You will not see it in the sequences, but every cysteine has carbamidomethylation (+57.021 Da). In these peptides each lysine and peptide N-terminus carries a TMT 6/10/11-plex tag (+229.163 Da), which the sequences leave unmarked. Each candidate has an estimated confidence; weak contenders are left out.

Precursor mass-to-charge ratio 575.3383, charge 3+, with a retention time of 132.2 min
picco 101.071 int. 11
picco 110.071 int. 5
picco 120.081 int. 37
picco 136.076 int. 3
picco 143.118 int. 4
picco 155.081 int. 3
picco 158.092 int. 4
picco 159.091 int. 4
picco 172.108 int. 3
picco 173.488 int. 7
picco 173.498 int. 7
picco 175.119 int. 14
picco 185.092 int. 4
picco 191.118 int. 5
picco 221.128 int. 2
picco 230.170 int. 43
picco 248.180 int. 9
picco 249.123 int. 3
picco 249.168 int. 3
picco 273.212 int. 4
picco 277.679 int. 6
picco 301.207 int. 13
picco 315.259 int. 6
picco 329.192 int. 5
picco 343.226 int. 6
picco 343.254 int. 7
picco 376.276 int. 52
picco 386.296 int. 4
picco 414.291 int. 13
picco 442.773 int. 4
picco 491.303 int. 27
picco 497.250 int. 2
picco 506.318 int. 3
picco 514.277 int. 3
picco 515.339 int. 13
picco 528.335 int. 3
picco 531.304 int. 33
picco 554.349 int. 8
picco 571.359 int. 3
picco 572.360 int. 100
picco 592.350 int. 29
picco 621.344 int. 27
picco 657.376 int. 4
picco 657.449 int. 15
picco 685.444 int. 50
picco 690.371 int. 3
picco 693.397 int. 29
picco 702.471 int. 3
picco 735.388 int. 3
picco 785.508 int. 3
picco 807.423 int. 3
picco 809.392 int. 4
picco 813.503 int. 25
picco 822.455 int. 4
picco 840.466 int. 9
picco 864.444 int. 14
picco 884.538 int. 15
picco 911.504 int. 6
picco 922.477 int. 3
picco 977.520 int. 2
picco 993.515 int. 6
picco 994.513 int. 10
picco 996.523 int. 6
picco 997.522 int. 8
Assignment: AITGIQAFTTDK
Chance of being right: 99%
PTMs: only the fixed ones | Calculated monoisotopic mass: 1722.9922 Da | Matched intensity: 67% | Cleavages seen: 11 of 11 | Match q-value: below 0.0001 | Observed mass: 1722.993 Da
Explained peaks: 572.360 = b4+ | 376.276 = y1+ | 685.444 = b5+ | 230.170 = intact tag | 120.081 = imm. F | 693.397 = y4+ | 592.350 = y3+ | 491.303 = y2+ | 813.503 = b6+ | 657.449 = a5+ | 884.538 = b7+ | 515.339 = b3+ | 301.207 = b1+ | 414.291 = b2+ | 101.071 = imm. Q | 840.466 = y5+ | 554.349 = b4-H2O+ | 911.504 = y6+ | 386.296 = a2+ | 822.455 = y5-H2O+ | 273.212 = a1+ | 249.123 = FT internal | 785.508 = a6+ | 221.128 = FT-CO internal
Likely co-fragmented peptide: LYDWGLR [z=2] - 175.119 = y1+ | 506.318 = b2+ | 531.304 = y4+ | 621.344 = b3+ | 807.423 = b4+ | 809.392 = y6+ | 864.444 = b5+

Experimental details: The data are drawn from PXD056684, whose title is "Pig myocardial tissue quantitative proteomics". The sample material stems from Sus scrofa domesticus. Sample conditions: strain: Large White; material: myocardial tissue. Digested with trypsin. MS/MS on Orbitrap Fusion, fragmentation by HCD.